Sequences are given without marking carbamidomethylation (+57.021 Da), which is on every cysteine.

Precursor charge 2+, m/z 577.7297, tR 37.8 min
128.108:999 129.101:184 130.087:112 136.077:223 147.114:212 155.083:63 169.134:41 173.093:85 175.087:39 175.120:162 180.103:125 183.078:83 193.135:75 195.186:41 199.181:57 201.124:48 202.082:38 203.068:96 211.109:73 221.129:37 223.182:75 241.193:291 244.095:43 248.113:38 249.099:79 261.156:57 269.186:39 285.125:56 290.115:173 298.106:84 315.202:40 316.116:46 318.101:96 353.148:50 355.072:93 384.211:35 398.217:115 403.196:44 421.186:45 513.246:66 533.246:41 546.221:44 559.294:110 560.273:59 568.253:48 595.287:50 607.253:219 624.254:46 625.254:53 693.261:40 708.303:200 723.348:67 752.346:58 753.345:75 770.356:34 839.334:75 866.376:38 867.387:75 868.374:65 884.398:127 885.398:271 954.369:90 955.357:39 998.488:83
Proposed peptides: {"EADMTGEMDR": "very strong, 99%"}
Modifications: none; Molecular formula: C43H71N13O20S2; Matched intensity: 17%; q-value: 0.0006; Source protein: Lissencephaly-1 homolog (A0A8R2QT64); Location: 36-45; Organism: Bombyx mori; Precursor neutral mass: 1153.445 Da
Annotation: 173.093 [a2] | 175.120 [y1] | 183.078 [b2-H2O] | 298.106 [b3-H2O] | 316.116 [b3] | 421.186 [y3] | 607.253 [y5] | 708.303 [y6] | 839.334 [y7] | 954.369 [y8]

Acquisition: In terms of species, the sample is from Bombyx mori. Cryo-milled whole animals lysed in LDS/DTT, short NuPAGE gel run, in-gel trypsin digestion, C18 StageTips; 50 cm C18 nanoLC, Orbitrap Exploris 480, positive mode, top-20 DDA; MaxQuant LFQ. The sample: material: whole animal; time: egg, freshly laid (white); stage: egg. Protease used: trypsin. Data were collected with HCD fragmentation on Orbitrap Exploris 480.